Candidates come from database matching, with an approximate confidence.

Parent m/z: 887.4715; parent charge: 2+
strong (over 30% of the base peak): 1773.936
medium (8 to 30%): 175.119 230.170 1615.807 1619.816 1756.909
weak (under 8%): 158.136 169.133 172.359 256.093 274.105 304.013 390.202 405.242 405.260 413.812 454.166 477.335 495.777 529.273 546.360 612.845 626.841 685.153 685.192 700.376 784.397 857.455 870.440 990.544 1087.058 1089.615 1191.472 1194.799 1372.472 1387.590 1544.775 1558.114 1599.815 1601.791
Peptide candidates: {"[TMT6plex]-C[Carbamidomethyl]NK[TMT6plex]EVYFAER": "90%"}
PTMs: a TMT 6/10/11-plex tag on the N-terminus, carbamidomethylation on C1 and a TMT 6/10/11-plex tag on K3 | Intensity explained: 58% | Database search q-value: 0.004 | Observed mass: 1772.928 Da | Stretches of unproven order: N2-E4, A8-E9
Labelled peaks:
  175.119 y1
  230.170 tag ion
  390.202 b1
  626.841 b6++
  700.376 b7++
  784.397 y6
  990.544 b4
  1089.615 b5
  1599.815 b9
  1773.936 precursor

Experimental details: This sample is of Homo sapiens origin. Recorded for this sample: material: esophageal biopsy; multiplexed: Barrett's esophagus, paired adjacent normal and non-Barrett's control biopsies. The sample was digested using trypsin. These spectra were measured on Q Exactive HF-X. Peaks come from MaxQuant's processed lists, in which most multiply charged fragments are given as 1+.